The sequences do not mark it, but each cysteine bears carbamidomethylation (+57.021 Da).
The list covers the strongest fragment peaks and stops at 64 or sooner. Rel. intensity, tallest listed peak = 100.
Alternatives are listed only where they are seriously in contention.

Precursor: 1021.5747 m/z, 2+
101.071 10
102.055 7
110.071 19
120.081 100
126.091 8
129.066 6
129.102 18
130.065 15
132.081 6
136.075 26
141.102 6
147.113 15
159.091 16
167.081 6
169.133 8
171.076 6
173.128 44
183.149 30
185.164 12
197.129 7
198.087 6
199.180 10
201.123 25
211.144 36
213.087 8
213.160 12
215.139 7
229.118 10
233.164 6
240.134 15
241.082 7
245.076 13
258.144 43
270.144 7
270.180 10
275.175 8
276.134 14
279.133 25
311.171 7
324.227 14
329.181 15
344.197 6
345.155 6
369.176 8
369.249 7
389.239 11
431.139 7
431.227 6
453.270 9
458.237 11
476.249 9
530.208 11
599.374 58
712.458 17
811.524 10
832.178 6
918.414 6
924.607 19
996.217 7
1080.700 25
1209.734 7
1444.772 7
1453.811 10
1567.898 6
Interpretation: SIGAFIDEEGVIVLPLLEK, confident
Mods: none
Molecular formula: C95H156N20O29
Explained intensity: 70%
Bonds covered: 13 of 18
Measured neutral mass: 2041.135 Da
Stretches of unproven order: S1-I2, D7-E8, G10-V11, P15-L16, L17-E18
Peak annotations:
  147.113 y1
  389.239 y3
  599.374 y5
  712.458 y6
  811.524 y7
  924.607 y8
  1080.700 y10
  1209.734 y11
  1453.811 y13
  201.123 b2
  258.144 b3
  329.181 b4
  476.249 b5
  129.102 y1-H2O
  240.134 b3-H2O
  311.171 b4-H2O
  458.237 b5-H2O
  173.128 a2
  101.071 int(GA-CO)
  129.066 int(GA)
  183.149 int(LP-CO)
  185.164 int(VI-CO)
  211.144 int(LP)
  213.160 int(VI)
  229.118 int(ID)
  245.076 int(DE)
  270.180 int(GVI)
  276.134 int(GAF)
  324.227 int(LPL)
  369.249 int(GVIV)
  431.139 int(DEEG)
  453.270 int(PLLE)
  102.055 imm E
  120.081 imm F

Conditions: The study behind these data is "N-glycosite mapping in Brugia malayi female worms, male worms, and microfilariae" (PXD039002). The sample derives from Brugia malayi. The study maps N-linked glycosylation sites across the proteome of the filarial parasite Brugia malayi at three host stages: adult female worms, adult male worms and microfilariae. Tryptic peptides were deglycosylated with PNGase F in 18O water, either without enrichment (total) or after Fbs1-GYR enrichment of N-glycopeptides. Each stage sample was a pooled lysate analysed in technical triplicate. Conditions of this sample: material: microfilariae; time: microfilariae; treatment: PNGase F deglycosylation in 18O water; extract: total tryptic peptides (no enrichment). Proteins were digested with trypsin. The mass spectrometer used was Q Exactive, with HCD as the fragmentation method.